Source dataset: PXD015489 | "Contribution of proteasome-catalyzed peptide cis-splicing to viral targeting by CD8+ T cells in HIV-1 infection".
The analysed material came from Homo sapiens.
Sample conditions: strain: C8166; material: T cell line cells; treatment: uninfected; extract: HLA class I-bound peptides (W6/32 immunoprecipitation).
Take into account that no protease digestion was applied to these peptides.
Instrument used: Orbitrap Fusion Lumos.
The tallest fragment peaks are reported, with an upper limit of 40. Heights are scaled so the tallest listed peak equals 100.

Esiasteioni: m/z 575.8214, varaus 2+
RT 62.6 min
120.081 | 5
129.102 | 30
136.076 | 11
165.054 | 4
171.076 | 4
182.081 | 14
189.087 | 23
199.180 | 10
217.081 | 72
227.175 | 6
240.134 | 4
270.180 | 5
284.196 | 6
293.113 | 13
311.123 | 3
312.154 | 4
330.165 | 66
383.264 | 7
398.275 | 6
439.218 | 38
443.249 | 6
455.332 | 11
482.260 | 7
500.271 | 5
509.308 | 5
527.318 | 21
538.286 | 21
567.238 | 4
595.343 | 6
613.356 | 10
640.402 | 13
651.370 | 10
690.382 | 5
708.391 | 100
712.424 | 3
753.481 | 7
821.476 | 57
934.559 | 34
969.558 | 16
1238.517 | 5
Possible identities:
- SELLGLVKEY (99%)
Modifications: none
Monoisotopic mass: 1149.6281 Da
Error: +0.1 ppm
Share of listed intensity explained: 83%
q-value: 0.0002
Taxon: Homo sapiens
Measured neutral mass: 1149.628 Da
Stretches of unproven order: S1-E2
Assignments:
120.081 | 5 [?]
129.102 | 30 [?]
136.076 | 11 [immonium Y]
165.054 | 4 [?]
171.076 | 4 [?]
182.081 | 14 [y1]
189.087 | 23 [a2]
199.180 | 10 [int LL-CO]
217.081 | 72 [b2]
227.175 | 6 [int LL]
240.134 | 4 [?]
270.180 | 5 [int GLV]
284.196 | 6 [int LLG]
293.113 | 13 [y2-H2O]
311.123 | 3 [y2]
312.154 | 4 [b3-H2O]
330.165 | 66 [b3]
383.264 | 7 [int LGLV]
398.275 | 6 [int GLVK]
439.218 | 38 [y3]
443.249 | 6 [b4]
455.332 | 11 [?]
482.260 | 7 [b5-H2O]
500.271 | 5 [b5]
509.308 | 5 [?]
527.318 | 21 [?]
538.286 | 21 [y4]
567.238 | 4 [?]
595.343 | 6 [b6-H2O]
613.356 | 10 [b6]
640.402 | 13 [?]
651.370 | 10 [y5]
690.382 | 5 [y6-H2O]
708.391 | 100 [y6]
712.424 | 3 [b7]
753.481 | 7 [?]
821.476 | 57 [y7]
934.559 | 34 [y8]
969.558 | 16 [b9]
1238.517 | 5 [?]